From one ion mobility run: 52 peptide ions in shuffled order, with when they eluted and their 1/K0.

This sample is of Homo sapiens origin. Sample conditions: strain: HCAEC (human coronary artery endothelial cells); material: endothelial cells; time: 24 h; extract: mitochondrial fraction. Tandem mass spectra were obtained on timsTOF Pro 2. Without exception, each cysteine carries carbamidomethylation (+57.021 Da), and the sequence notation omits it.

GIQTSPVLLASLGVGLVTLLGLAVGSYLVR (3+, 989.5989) RT 54.9 min; 1/K0 = 1.081
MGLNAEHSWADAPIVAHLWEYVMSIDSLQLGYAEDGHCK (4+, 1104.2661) RT 53.2 min; 1/K0 = 1.251
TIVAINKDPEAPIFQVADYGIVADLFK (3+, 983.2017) RT 52.3 min; 1/K0 = 1.174
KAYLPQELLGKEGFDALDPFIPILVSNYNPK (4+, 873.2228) RT 51.8 min; 1/K0 = 1.097
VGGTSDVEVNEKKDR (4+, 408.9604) RT 7.9 min; 1/K0 = 0.743
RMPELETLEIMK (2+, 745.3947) RT 35.1 min; 1/K0 = 1.024
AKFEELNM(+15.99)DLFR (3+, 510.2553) RT 30.2 min; 1/K0 = 0.774
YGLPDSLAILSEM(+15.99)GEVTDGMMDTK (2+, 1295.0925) RT 48.8 min; 1/K0 = 1.306
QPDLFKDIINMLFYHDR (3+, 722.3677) RT 53.1 min; 1/K0 = 0.941
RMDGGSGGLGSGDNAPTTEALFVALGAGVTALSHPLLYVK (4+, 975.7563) RT 53.3 min; 1/K0 = 1.178
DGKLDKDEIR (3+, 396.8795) RT 8.2 min; 1/K0 = 0.717
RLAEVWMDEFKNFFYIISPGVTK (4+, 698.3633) RT 52.5 min; 1/K0 = 0.912
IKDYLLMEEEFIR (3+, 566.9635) RT 41.1 min; 1/K0 = 0.858
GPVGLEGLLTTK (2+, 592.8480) RT 37.2 min; 1/K0 = 0.889
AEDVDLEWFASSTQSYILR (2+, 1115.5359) RT 49.7 min; 1/K0 = 1.245
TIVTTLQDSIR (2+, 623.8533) RT 31.8 min; 1/K0 = 0.943
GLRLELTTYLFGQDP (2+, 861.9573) RT 49.0 min; 1/K0 = 1.108
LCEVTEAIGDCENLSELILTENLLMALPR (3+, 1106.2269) RT 54.1 min; 1/K0 = 1.239
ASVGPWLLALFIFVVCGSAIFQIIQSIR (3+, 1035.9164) RT 54.9 min; 1/K0 = 1.219
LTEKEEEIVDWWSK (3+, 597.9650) RT 36.3 min; 1/K0 = 0.804
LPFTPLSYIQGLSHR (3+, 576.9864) RT 45.8 min; 1/K0 = 0.824
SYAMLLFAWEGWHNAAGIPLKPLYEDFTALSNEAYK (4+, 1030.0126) RT 53.1 min; 1/K0 = 1.223
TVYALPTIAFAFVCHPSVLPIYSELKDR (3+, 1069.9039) RT 51.7 min; 1/K0 = 1.224
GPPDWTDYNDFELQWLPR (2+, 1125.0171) RT 50.7 min; 1/K0 = 1.229
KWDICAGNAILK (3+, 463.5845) RT 28.6 min; 1/K0 = 0.785
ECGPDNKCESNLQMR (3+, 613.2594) RT 10.7 min; 1/K0 = 0.831
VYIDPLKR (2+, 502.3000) RT 17.9 min; 1/K0 = 0.864
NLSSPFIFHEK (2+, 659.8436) RT 27.6 min; 1/K0 = 0.965
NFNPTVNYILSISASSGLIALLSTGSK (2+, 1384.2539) RT 54.3 min; 1/K0 = 1.389
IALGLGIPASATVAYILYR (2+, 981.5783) RT 52.0 min; 1/K0 = 1.196
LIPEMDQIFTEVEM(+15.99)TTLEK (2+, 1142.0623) RT 52.0 min; 1/K0 = 1.254
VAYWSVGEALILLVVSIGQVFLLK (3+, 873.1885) RT 54.9 min; 1/K0 = 1.116
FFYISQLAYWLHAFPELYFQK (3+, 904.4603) RT 54.1 min; 1/K0 = 1.058
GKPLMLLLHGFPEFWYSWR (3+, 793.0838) RT 51.1 min; 1/K0 = 0.947
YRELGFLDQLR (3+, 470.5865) RT 34.5 min; 1/K0 = 0.750
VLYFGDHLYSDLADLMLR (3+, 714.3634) RT 51.4 min; 1/K0 = 0.965
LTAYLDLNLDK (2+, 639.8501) RT 37.8 min; 1/K0 = 0.945
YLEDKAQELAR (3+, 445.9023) RT 15.0 min; 1/K0 = 0.767
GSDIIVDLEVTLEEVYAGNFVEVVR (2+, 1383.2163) RT 54.6 min; 1/K0 = 1.528
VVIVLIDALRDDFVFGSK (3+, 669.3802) RT 51.7 min; 1/K0 = 0.906
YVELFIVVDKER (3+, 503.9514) RT 37.4 min; 1/K0 = 0.828
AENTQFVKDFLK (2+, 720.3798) RT 29.4 min; 1/K0 = 1.027
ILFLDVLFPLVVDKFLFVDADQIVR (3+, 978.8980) RT 54.6 min; 1/K0 = 1.195
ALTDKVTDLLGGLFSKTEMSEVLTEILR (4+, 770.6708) RT 54.3 min; 1/K0 = 0.878
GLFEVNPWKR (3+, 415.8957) RT 31.4 min; 1/K0 = 0.739
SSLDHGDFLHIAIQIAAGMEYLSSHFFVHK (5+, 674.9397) RT 54.4 min; 1/K0 = 0.896
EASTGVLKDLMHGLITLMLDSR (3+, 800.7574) RT 53.5 min; 1/K0 = 0.985
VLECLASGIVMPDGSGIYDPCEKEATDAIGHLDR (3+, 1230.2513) RT 43.9 min; 1/K0 = 1.149
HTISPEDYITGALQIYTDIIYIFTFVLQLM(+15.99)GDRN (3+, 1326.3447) RT 54.8 min; 1/K0 = 1.189
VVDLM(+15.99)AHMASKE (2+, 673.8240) RT 14.3 min; 1/K0 = 0.946
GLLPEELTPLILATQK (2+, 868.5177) RT 50.7 min; 1/K0 = 1.101
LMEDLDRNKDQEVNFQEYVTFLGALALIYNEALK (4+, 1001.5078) RT 54.4 min; 1/K0 = 0.957